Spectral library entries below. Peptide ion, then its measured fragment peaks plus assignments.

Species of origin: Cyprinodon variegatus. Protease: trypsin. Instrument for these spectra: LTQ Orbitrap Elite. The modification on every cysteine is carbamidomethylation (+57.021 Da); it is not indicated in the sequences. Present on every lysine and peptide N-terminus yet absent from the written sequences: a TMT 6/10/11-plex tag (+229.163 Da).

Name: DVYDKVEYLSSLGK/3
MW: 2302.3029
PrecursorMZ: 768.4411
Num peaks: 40
186.153 6
230.170 55 cleaved tag
251.248 81
255.249 100
255.261 75
257.255 30
257.268 43
259.275 23
273.212 5
345.197 17 b1
376.276 13 y1
416.270 5 a2
429.087 9
433.298 15 y2
444.265 7 b2
540.309 4 b5(2+)
546.378 5 y3
589.845 4 b6(2+)
633.413 10 y4
720.446 18 y5
721.897 7
722.357 25 b4
736.398 4
791.486 5 y10(2+)
833.528 6 y6
996.587 5 y7
997.419 5
1074.096 6
1125.622 7
1152.602 5
1233.816 4
1241.099 4
1288.686 5
1307.725 19 b7
1362.629 4
1616.103 5
1639.746 4
1764.032 4
1886.087 5
1991.023 5
Assignment confidence: 0.99

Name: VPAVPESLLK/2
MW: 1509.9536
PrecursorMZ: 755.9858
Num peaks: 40
120.081 3
133.043 4
141.102 4
169.097 18
173.150 6
186.153 6
227.102 6
229.167 4
230.170 100 cleaved tag
246.128 4
251.248 42
253.242 44
255.249 58
255.261 27
257.255 20
257.268 18
259.262 15
259.274 18
260.107 8
268.166 5 int(PAV)
301.244 41 a1
314.135 9 int(PES)
329.238 33 b1
344.213 7
376.276 16 y1
399.223 4
426.292 4 b2
427.218 6 int(PESL)
429.090 6
445.791 9
469.333 4 a3
489.361 10 y2
497.328 14 b3
568.401 5 a4
596.396 10 b4
602.443 3 y3
644.392 6
689.474 9 y4
915.571 40 y6
1182.731 17 y9
Assignment confidence: 0.99

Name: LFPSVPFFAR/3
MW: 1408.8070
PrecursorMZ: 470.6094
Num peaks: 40
120.080 30 imm(F)
133.086 31
175.119 23 y1
230.170 45 cleaved tag
245.128 21 int(FP)
261.313 21
267.149 29
315.258 26 a1
343.254 73 b1
356.301 19
361.811 20
370.733 19
393.225 35 y3
429.089 26
433.259 59
462.328 22 a2
463.896 19
490.323 84 b2
503.306 22
540.292 100 y4
547.308 20
594.552 23
623.540 31
633.110 22
635.742 21
637.345 91 y5
640.161 21
656.397 39 b4-18
674.408 65 b4
751.077 22
768.886 22
773.471 26 b5
828.946 28
854.172 21
902.473 24
925.449 31
961.095 26
1049.826 37
1242.970 29
1408.382 29
Assignment confidence: 0.99

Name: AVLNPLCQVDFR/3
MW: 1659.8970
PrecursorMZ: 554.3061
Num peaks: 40
120.081 8 imm(F)
133.043 8 imm(C(cam))
167.081 4
175.119 15 y1
178.064 9
183.113 4
183.149 13
198.087 5
230.170 12 cleaved tag
234.124 6
235.107 4
251.247 4
255.248 7
255.261 7
273.212 5 a1
289.096 14 int(CQ)
301.207 24 b1
305.161 9 y2-17
315.176 6
322.187 61 y2
340.220 5
345.002 5
372.280 10 a2
400.276 60 b2
429.087 10
437.213 4 y3
485.363 8 a3
513.359 52 b3
536.281 7 y4
582.380 5
599.406 18 a4
626.398 5
627.402 100 b4
664.339 7 y5
807.344 4 y6-17
824.371 38 y6
937.449 6 y7
1315.668 5
1369.383 5
1425.775 6
Assignment confidence: 0.99

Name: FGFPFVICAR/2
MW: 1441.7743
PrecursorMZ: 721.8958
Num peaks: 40
120.081 18 imm(F)
133.086 26
175.119 32 y1
217.133 21
230.170 80 cleaved tag
245.129 58
251.248 64
253.242 70
255.249 100
255.261 62
257.255 28
257.268 28
261.269 22
344.197 39 int(PFV)
377.240 15 b1
389.160 19 y3-17
395.652 9
434.261 41 b2
523.787 9
553.333 39 a3
581.329 83 b3
797.451 25 a5
825.448 53 b5
862.459 35 y7
896.525 13 a6
924.515 16 b6
1060.243 10
1066.546 14 y9
1092.987 14
1214.608 10
1269.598 11
1285.648 30
1287.663 67
1289.655 15
1341.375 11
1342.351 11
1344.494 12
1402.098 13
1402.290 13
1431.666 11
Assignment confidence: 0.99